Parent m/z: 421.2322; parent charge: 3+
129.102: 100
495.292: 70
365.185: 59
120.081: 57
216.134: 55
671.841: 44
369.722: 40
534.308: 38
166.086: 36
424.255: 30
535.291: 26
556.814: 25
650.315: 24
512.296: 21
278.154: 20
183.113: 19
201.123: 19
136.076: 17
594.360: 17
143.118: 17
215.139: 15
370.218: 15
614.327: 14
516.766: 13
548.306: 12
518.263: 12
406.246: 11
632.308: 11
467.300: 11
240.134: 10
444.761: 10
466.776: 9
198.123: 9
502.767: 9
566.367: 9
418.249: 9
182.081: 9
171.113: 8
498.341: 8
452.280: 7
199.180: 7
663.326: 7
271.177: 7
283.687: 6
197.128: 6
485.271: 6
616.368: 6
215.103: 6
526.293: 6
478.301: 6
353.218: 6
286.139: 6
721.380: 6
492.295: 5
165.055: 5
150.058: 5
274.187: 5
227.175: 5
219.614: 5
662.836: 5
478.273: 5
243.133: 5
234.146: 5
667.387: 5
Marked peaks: 150.058 y1 +M, 278.154 y2 +K, 365.185 y3 +S, 478.273 y4 +L, 535.291 y5 +G, 650.315 y6 +D, 243.133 b2 +EL, 556.814 b11²⁺, 518.263 y5-NH3, 632.308 y6-H2O, 353.218 b3-H2O, 424.255 b4-H2O, 495.292 b5-H2O, 594.360 b6-H2O, 548.306 b11-NH3²⁺, 215.139 a2, 271.177 int KAA, 286.139 int AVD
Ranking:
1. ELKAAVDGLSKM (prob. 99%)
PTMs: none
Precursor error: -0.0 ppm
Intensity explained: 33%
Backbone bonds with an ion: 7 of 11
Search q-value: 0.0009
Taxon: Homo sapiens
Neutral mass: 1260.675 Da
Peptide ends: one end was not made by the enzyme
Stretches of unproven order: E1-L2, K3-V6

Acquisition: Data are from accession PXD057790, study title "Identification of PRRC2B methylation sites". The sample was sourced from Homo sapiens. Anti-HA immunoprecipitation from HEK 293T cells; S-trap digestion with chymotrypsin, reduction and alkylation, Oasis HLB cleanup; nanoAcquity nanoLC on Q Exactive Plus, DDA Top10; Proteome Discoverer search for arginine methylation. Protease used: chymotrypsin. The method of fragmentation was HCD.